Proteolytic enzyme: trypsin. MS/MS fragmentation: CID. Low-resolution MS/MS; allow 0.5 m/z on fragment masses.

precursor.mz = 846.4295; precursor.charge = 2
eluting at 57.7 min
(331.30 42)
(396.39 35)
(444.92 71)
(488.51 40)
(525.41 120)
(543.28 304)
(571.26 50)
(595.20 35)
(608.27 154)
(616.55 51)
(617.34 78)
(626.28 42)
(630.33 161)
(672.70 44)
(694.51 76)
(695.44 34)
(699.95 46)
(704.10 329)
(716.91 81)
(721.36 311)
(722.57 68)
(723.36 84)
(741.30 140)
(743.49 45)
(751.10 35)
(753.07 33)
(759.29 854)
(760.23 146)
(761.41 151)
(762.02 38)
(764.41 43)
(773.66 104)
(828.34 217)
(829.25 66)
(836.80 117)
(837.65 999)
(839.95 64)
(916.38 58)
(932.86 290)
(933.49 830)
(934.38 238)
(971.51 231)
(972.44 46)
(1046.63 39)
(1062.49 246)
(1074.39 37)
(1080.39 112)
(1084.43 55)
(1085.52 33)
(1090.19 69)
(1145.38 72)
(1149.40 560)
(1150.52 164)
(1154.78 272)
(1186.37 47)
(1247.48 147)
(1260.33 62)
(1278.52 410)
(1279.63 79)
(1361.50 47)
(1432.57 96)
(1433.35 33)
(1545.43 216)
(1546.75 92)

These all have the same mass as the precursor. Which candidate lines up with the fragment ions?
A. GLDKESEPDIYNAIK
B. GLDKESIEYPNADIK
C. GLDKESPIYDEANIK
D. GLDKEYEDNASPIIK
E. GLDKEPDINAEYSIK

A
Matched fragment ions of the b and y series: 22 for A, 12 for B, 13 for C, 9 for D and 9 for E.

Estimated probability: 0.99
Marked peaks:
- y(3), 331.30
- b(5), 543.28
- y(5), 608.27
- b(6), 630.33
- y(12)++, 704.10
- b(13)++, 716.91
- y(6), 721.36
- b(7)-H2O, 741.30
- b(7), 759.29
- b(7) isotope, 760.23
- y(13)++, 761.41
- a(8), 828.34
- parent-H2O++, 837.65
- y(8)-NH3, 916.38
- y(8), 933.49
- y(8) isotope, 934.38
- b(9), 971.51
- b(9) isotope, 972.44
- y(9), 1062.49
- b(10), 1084.43
- b(10) isotope, 1085.52
- y(10), 1149.40
- y(10) isotope, 1150.52
- b(11), 1247.48
- y(11), 1278.52
- y(11) isotope, 1279.63
- b(12), 1361.50
- b(13), 1432.57